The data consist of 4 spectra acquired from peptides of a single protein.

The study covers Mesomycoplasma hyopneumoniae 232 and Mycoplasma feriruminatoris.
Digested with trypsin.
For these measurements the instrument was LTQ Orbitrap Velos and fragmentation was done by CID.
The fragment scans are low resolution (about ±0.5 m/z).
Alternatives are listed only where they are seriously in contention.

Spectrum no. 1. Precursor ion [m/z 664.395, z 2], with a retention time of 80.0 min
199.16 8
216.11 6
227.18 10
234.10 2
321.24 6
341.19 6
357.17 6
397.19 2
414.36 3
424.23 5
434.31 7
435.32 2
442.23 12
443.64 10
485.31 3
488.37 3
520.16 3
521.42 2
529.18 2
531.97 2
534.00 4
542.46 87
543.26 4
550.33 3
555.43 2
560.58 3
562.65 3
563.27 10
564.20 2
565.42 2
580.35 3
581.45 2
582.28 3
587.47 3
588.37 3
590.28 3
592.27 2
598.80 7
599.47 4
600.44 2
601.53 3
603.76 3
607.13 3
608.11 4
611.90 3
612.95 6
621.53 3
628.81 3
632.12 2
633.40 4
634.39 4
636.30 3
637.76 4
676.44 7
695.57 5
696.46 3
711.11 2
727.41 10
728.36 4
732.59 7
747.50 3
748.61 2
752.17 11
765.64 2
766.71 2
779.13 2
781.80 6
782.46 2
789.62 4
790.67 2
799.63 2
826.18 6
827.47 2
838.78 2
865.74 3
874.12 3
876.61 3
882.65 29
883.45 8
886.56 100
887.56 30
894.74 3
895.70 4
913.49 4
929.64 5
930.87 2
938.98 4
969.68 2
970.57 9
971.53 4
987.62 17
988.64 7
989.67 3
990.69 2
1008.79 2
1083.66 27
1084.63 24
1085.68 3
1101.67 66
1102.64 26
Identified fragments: 234.10 y2 +SK | 321.24 y3 +S | 434.31 y4 +I | 563.27 y5 +E | 676.44 y6 +L | 886.56 y8 +PL | 987.62 y9 +T | 1101.67 y10 +N | 227.18 b2 +LI | 341.19 b3 +N | 442.23 b4 +T | 969.68 y9-H2O | 970.57 y9-NH3 | 1083.66 y10-H2O | 542.46 y10-H2O++ | 424.23 b4-H2O | 521.42 b5-H2O | 634.39 b6-H2O | 747.50 b7-H2O | 876.61 b8-H2O | 199.16 a2 | 414.36 a4 | 435.32 y4 iso1 | 564.20 y5 iso1 | 887.56 y8 iso1 | 971.53 y9-NH3 iso1 | 988.64 y9 iso1 | 1102.64 y10 iso1
Candidates:
1) LINTPLLEISSK, near certain

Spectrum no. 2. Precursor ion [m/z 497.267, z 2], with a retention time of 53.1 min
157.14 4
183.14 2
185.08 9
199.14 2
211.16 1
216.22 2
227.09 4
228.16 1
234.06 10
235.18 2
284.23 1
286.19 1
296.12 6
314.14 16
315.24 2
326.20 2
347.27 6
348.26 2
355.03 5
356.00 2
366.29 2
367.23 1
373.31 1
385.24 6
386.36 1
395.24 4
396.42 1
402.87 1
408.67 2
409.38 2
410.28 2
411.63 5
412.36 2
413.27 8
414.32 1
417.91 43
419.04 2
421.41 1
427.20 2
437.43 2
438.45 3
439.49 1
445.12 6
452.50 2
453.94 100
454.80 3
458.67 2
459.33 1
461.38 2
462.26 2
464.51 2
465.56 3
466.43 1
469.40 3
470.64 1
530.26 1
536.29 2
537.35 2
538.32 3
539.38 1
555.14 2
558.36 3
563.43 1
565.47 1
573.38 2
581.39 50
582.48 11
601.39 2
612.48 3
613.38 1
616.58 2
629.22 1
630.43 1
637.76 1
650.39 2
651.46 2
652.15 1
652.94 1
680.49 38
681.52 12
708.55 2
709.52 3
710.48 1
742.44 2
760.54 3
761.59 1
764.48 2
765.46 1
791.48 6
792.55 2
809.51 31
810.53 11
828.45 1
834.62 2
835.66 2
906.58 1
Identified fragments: 234.06 y2 +SK | 347.27 y3 +I | 581.39 y5 +SF | 680.49 y6 +V | 809.51 y7 +E | 453.94 y8++ +P | 185.08 b2 +SP | 314.14 b3 +E | 413.27 b4 +V | 760.54 b7 +SFI | 216.22 y2-H2O | 791.48 y7-H2O | 296.12 b3-H2O | 395.24 b4-H2O | 742.44 b7-H2O | 157.14 a2 | 385.24 a4 | 396.42 b4-H2O iso1 | 414.32 b4 iso1 | 582.48 y5 iso1 | 681.52 y6 iso1 | 761.59 b7 iso1 | 810.53 y7 iso1
Candidates:
1) SPEVSFISK, near certain

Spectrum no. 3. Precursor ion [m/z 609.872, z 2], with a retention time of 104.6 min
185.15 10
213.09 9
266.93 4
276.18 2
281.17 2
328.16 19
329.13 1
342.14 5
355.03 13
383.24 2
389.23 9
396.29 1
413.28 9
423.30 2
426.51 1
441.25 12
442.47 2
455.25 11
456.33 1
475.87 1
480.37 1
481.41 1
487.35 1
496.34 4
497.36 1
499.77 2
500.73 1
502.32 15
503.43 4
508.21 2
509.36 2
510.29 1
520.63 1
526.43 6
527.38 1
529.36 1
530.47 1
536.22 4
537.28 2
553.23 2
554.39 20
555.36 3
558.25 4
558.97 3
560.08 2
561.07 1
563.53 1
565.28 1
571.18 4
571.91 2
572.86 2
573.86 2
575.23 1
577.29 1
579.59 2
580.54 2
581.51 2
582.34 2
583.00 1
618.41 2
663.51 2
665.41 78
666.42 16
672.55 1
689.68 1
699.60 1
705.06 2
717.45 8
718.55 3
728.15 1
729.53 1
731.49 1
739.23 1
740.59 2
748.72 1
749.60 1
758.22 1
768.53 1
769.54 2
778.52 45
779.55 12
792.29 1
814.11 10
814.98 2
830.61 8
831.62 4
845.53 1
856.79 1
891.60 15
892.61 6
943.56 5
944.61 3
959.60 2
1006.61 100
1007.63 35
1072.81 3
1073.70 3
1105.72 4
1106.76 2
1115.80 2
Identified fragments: 276.18 y2 +EK | 389.23 y3 +I | 502.32 y4 +I | 665.41 y5 +Y | 778.52 y6 +L | 891.60 y7 +L | 1006.61 y8 +D | 1105.72 y9 +V | 213.09 b2 +LV | 328.16 b3 +D | 441.25 b4 +L | 554.39 b5 +L | 717.45 b6 +Y | 830.61 b7 +I | 943.56 b8 +I | 423.30 b4-H2O | 185.15 a2 | 413.28 a4 | 526.43 a5 | 503.43 y4 iso1 | 555.36 b5 iso1 | 666.42 y5 iso1 | 718.55 b6 iso1 | 779.55 y6 iso1 | 831.62 b7 iso1 | 892.61 y7 iso1 | 944.61 b8 iso1 | 1007.63 y8 iso1 | 1106.76 y9 iso1
Candidates:
1) LVDLLYIIEK, near certain

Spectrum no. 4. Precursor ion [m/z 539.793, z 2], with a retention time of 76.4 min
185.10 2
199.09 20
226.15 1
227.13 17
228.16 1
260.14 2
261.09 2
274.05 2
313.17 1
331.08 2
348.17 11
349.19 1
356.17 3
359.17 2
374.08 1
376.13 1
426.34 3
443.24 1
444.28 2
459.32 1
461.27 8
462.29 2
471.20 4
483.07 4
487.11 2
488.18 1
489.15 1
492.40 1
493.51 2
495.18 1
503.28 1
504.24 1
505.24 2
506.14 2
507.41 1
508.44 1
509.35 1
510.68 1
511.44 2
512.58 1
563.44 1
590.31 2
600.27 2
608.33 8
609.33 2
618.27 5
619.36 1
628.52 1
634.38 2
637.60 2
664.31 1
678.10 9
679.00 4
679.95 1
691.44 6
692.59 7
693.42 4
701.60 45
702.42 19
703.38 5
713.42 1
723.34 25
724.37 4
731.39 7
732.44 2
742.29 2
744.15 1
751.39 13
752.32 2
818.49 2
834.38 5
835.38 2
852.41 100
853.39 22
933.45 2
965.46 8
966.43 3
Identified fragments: 261.09 y2 +NK | 348.17 y3 +S | 461.27 y4 +L | 608.33 y5 +F | 723.34 y6 +D | 852.41 y7 +E | 965.46 y8 +L | 227.13 b2 +LL | 356.17 b3 +E | 471.20 b4 +D | 618.27 b5 +F | 731.39 b6 +L | 834.38 y7-H2O | 600.27 b5-H2O | 199.09 a2 | 462.29 y4 iso1 | 609.33 y5 iso1 | 619.36 b5 iso1 | 724.37 y6 iso1 | 732.44 b6 iso1 | 853.39 y7 iso1 | 966.43 y8 iso1
Candidates:
1) LLEDFLSNK, near certain

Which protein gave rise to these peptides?
Heat-inducible transcription repressor HrcA (hrcA, Q602E0, Mesomycoplasma hyopneumoniae).

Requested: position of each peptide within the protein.
LINTPLLEISSK (184-195), LVDLLYIIEK (249-258), SPEVSFISK (282-290), LLEDFLSNK (321-329).

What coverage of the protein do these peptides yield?
Sequence coverage: 40/335 residues, 12%.